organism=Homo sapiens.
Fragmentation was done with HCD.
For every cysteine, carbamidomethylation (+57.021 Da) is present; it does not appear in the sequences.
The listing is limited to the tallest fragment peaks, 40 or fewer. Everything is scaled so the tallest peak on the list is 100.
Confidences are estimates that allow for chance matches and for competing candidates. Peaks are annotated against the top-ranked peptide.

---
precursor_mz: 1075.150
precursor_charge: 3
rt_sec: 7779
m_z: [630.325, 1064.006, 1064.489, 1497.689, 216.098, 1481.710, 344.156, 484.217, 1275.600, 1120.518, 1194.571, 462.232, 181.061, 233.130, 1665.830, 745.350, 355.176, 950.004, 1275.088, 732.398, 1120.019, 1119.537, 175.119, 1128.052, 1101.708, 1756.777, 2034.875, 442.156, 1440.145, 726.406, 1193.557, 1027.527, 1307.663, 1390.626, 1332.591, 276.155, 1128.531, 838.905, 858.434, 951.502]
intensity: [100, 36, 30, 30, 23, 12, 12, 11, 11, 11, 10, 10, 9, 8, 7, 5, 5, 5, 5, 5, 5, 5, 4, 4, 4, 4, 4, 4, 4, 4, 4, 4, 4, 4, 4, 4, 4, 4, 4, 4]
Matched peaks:
630.325	y5
1064.006	y17^2
216.098	b2
344.156	b3
484.217	internal PAWE
1275.600	y20^2+i
462.232	y3
745.350	y6
355.176	internal PAW
1275.088	y20^2
1440.145	y23^2
1193.557	y19^2
1332.591	y21^2
276.155	y2
858.434	y7
Peptide: SQQTNDYMQPEEDWDRDLLLDPAWEK as its M+1 isotope
Estimated confidence: fairly high
Other possibilities: none
Modifications: none
Calculated mass: 3221.4248 Da
Matched intensity: 56%
Bonds covered: 11 of 25
Protein's organism: Homo sapiens
Order not fixed by the main ion series: S1-Q2, T4-N5, M8-Q9, P10-L19, P22-A23, E25-K26